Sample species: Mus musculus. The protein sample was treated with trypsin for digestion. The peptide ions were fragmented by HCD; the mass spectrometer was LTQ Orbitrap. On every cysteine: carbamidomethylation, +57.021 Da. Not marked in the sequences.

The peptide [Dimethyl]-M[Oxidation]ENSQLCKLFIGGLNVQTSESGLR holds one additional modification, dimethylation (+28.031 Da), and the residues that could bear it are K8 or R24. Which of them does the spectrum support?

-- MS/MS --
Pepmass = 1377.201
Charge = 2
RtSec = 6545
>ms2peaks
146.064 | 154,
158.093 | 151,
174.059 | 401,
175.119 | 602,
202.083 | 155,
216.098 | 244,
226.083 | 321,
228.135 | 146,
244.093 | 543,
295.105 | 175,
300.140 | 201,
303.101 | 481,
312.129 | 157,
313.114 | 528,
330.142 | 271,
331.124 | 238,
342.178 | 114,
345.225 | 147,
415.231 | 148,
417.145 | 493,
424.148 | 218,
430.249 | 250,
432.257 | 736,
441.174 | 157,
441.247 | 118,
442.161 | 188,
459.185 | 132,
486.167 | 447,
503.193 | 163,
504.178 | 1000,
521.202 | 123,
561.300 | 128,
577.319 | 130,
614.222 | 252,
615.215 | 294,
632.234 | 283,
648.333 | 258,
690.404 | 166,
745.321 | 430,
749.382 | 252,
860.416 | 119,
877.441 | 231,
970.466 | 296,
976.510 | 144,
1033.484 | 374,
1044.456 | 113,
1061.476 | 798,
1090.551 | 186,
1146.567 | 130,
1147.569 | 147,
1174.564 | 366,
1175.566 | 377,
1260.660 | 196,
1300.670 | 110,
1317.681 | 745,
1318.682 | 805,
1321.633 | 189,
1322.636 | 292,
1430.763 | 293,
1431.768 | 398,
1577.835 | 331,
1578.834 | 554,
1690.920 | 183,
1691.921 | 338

The site is K8, and the peptide is written [Dimethyl]-M[Oxidation]ENSQLCK[Dimethyl]LFIGGLNVQTSESGLR. Looking at y(1) at 175.119, y(4) at 432.257 and y(13) at 1317.681, the match is with K8, not with R24.

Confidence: fairly high, 90%
Ion assignments: y(1)-NH3 = 158.09, y(1) = 175.12, internal IGG = 228.14, internal NSQ-H2O = 312.13, internal ENS-H2O = 313.11, internal NSQ = 330.14, internal ENS = 331.12, internal NVQ = 342.18, y(3) = 345.23, y(4)-NH3 = 415.23, internal LCK[Dimethyl] = 430.25, y(4) = 432.26, internal ENSQ = 459.19, y(5) = 561.30, internal CK[Dimethyl]LF = 577.32, y(6) = 648.33, y(7) = 749.38, y(8)-NH3 = 860.42, y(8) = 877.44, y(9) = 976.51, y(10) = 1090.55, y(12) = 1260.66, y(13) = 1317.68, y(13)+i = 1318.68, y(14) = 1430.76, y(14)+i = 1431.77, y(15) = 1577.84, y(15)+i = 1578.83, y(16) = 1690.92, y(16)+i = 1691.92